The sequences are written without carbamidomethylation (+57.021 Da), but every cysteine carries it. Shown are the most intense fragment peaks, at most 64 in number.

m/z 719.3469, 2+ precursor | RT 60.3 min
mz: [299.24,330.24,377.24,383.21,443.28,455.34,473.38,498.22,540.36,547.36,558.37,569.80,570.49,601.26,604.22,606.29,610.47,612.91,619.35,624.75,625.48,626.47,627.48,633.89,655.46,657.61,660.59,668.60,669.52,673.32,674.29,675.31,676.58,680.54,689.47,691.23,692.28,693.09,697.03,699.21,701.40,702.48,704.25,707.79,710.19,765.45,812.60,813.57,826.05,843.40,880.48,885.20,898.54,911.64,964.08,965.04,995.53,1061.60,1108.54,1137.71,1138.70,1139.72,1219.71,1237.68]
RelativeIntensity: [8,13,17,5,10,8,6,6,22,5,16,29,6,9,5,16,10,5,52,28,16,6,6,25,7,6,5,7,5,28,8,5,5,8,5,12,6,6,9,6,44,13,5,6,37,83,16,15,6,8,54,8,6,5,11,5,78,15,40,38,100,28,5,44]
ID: TVELDDPQYTTR
Posterior probability: 99%
Mods: none
Chemical formula: C61H96N16O24
Calculated monoisotopic mass: 1436.6783 Da
Error: +0.6 ppm
Share of listed intensity explained: 50%
Bonds covered: 7 of 11
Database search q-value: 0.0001
Source protein: Riboflavin biosynthesis protein RibD (ribD, A0A0H3K8V2)
Residues: 191-202
Species: Staphylococcus aureus
Measured neutral mass: 1436.679 Da
Interpreted peaks:
y6: 765.45
y8: 995.53
y7: 880.48
y10++: 619.35
y10: 1237.68
y9: 1108.54
precursor-H2O++: 710.19
b6: 673.32
y4 or b5-H2O: 540.36
y3: 377.24
b5: 558.37
b9: 1061.60
b3: 330.24
b4: 443.28
y10-H2O++: 610.47
b6 iso1: 674.29
b6-H2O: 655.46
b8: 898.54
y8++: 498.22
y10-H2O: 1219.71
y6++: 383.21

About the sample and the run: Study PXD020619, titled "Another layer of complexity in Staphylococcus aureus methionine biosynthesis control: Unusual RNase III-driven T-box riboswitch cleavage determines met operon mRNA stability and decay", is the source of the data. The sample under study is from Staphylococcus aureus subsp. aureus str. Newman. Proteins were digested with trypsin. Precursors were fragmented using CID. Fragment masses are of low resolution, good to about 0.5 m/z.